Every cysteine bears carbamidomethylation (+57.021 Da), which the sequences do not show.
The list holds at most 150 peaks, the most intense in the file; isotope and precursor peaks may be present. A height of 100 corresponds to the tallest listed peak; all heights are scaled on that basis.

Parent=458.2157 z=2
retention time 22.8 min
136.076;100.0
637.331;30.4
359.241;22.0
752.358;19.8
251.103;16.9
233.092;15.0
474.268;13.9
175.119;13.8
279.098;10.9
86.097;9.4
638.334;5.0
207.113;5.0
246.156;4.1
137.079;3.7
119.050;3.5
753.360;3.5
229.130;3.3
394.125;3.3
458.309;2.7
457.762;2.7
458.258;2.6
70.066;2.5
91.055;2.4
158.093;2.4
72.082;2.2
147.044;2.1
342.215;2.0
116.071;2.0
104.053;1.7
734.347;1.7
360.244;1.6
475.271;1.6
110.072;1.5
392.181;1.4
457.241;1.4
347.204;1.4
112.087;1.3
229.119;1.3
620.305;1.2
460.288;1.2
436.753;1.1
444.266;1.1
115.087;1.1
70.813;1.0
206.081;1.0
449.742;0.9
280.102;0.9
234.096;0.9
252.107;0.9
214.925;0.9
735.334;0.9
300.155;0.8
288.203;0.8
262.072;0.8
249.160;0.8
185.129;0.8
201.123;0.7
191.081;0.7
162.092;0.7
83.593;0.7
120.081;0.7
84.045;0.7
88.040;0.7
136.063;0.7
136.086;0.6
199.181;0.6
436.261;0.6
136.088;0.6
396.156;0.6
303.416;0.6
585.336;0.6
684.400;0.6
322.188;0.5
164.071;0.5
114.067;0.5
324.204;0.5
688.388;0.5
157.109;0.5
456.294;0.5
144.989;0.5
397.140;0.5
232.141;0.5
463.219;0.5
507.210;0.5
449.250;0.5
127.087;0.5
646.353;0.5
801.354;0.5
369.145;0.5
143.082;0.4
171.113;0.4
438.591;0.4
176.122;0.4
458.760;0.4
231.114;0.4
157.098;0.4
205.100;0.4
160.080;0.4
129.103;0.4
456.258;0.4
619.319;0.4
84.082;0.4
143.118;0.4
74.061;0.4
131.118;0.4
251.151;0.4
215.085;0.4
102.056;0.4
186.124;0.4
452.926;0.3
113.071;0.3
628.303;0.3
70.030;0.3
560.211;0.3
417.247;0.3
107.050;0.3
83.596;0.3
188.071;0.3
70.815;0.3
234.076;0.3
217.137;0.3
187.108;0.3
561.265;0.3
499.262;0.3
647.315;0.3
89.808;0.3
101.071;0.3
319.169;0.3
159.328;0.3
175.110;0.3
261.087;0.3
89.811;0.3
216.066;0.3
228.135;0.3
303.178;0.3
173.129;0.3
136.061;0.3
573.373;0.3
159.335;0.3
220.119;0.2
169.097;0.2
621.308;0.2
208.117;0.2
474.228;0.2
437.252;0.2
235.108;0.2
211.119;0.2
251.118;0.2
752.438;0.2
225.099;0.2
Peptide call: YDYDLAR, probability 99%
PTMs: none
Theoretical neutral mass: 914.4134 Da
Error: +3.8 ppm
Intensity explained: 75%
Bonds covered: 6 of 6
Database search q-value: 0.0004
Measured neutral mass: 914.417 Da
Fragment ions:
- L/I immonium, 86.097
- D immonium, 88.040
- R-17 immonium, 112.087
- Y immonium, 136.076
- Y immonium isotope, 137.079
- y1-18, 157.109
- y1-17, 158.093
- y1, 175.119
- y1 isotope, 176.122
- LA internal, 185.129
- DL-28 internal, 201.123
- DL internal, 229.119
- y2-17, 229.130
- y2, 246.156
- a2, 251.103
- a2 isotope, 252.107
- b2-18, 261.087
- b2, 279.098
- b2 isotope, 280.102
- DLA internal, 300.155
- y5(2+), 319.169
- y3-17, 342.215
- y3, 359.241
- y3 isotope, 360.244
- YDL internal, 392.181
- DYD internal, 394.125
- y4-18, 456.258
- YDLA internal, 463.219
- y4, 474.268
- y4 isotope, 475.271
- DYDL internal, 507.210
- y5-18, 619.319
- y5-17, 620.305
- y5-17 isotope, 621.308
- y5, 637.331
- y5 isotope, 638.334
- y6-18, 734.347
- y6-17, 735.334
- y6, 752.358
- y6 isotope, 753.360

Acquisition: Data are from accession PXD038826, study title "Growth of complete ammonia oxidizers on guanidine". The material is from Candidatus Nitrospira inopinata. Proteins were proteolysed with trypsin. Precursors were fragmented using HCD; instrument: Q Exactive HF.